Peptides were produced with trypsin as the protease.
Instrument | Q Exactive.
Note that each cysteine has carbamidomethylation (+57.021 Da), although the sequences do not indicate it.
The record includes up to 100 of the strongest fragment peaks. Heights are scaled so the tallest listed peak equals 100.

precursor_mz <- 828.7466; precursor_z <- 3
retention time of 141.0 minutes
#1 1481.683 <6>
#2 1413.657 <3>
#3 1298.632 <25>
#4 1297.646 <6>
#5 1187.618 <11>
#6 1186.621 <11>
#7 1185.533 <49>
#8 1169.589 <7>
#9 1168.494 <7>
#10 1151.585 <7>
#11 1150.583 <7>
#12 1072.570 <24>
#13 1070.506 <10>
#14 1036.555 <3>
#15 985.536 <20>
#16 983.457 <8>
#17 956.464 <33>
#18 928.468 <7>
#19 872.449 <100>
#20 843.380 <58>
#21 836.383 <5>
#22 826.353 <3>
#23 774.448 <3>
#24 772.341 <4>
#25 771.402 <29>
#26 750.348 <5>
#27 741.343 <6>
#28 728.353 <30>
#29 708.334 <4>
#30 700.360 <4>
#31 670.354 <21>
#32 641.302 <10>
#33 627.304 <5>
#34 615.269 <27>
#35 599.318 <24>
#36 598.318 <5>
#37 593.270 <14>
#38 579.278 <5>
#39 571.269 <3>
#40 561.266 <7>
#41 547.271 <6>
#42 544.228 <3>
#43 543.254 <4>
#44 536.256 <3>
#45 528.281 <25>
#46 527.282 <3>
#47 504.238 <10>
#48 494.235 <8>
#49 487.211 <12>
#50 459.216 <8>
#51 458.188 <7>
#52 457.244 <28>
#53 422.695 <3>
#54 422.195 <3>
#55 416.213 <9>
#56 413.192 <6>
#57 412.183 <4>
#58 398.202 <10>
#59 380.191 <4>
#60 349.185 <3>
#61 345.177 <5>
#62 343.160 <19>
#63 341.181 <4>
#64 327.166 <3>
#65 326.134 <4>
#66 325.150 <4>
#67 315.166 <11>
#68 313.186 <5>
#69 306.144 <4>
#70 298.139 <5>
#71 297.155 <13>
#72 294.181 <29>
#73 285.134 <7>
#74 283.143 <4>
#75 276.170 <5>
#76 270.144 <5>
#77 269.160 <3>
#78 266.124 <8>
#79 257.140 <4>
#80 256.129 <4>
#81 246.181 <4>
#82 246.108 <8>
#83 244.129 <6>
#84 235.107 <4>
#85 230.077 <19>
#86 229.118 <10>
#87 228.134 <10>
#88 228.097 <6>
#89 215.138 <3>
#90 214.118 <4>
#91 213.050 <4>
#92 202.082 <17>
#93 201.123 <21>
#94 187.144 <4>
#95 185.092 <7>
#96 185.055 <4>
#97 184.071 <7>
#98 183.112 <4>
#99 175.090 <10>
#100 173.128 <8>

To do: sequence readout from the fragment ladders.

The precursor, m/z 828.7466 with charge state 3+, has neutral mass 2483.218 Da.

y-ion series, C-terminus onward, starting at 19.018 (water plus a proton):
y2 294.181: +275.163 = a gap that may be F + K (this step gives no order)
y3 457.244: +163.063 = Y
y4 528.281: +71.037 = A
y5 599.318: +71.037 = A
y6 670.354: +71.036 = A
y7 771.402: +101.048 = T
y8 872.449: +101.047 = T
y9 985.536: +113.087 = L/I
y10 1072.570: +87.034 = S
From the last y ion to the whole peptide (MH+): 1411.66 = a gap of unknown composition

Reading from the N-terminal end, the b series starts at a proton (1.007):
b(n) 487.211: +486.204 = a gap of unknown composition
b(n) 615.269: +128.058 = Q
b(n) 728.353: +113.084 = L/I
b(n) 843.380: +115.027 = D
b(n) 956.464: +113.084 = L/I
b(n) 1070.506: +114.042 = N
b(n) 1185.533: +115.027 = D

Given the precursor mass, the b ion at 1185.533 and the y ion at 1072.570 break bonds that are 227.13 apart: a gap that may be A + R, or L/I + N, or Q + V (this step gives no order)

These singly charged ions give only part of the sequence: [486.204]QLDLND[227.13]SLTTAAAY[275.163]. I and L are not distinguished.

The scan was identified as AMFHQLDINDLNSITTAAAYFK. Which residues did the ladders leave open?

AMFH accounts for the 486.204 gap (calc. 486.205).
LN accounts for the 227.13 gap (calc. 227.127).
FK accounts for the 275.163 gap (calc. 275.163).
Total: 2483.215 Da calculated, 2483.218 Da from the precursor.

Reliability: 0.99
Ions assigned: 173.128 = int SI-CO, 175.090 = a2, 183.112 = int SI-H2O, 184.071 = int NS-H2O, 187.144 = int IT-CO, 201.123 = int SI, 202.082 = int NS, 214.118 = int AAA, 215.138 = int IT, 228.134 = int IN, 229.118 = int LD, 230.077 = int ND, 235.107 = b4-H2O++, 244.129 = int TAA, 256.129 = y4-NH3++, 257.140 = int FH-CO, 266.124 = int HQ, 276.170 = y2-H2O, 285.134 = int FH, 294.181 = y2, 297.155 = int LNS-H2O, 306.144 = int AAY, 315.166 = int LNS, 327.166 = y6-NH3++, 343.160 = int DIN, 345.177 = int TTAA, 413.192 = b7-H2O++, 416.213 = int NSIT, 422.195 = b7++, 422.695 = b7++ isotope, 457.244 = y3, 458.188 = int DIND, 459.216 = a4, 487.211 = b4, 494.235 = int HQLD, 528.281 = y4, 544.228 = int MFHQ, 593.270 = b10++, 599.318 = y5, 615.269 = b5, 641.302 = b11-NH3++, 670.354 = y6, 700.360 = a6, 728.353 = b6, 741.343 = b13-H2O++, 750.348 = b13++, 771.402 = y7, 826.353 = b7-NH3, 843.380 = b7, 872.449 = y8, 928.468 = a8, 956.464 = b8, 985.536 = y9, 1070.506 = b9, 1072.570 = y10, 1169.589 = y11-NH3, 1185.533 = b10, 1481.683 = b13-H2O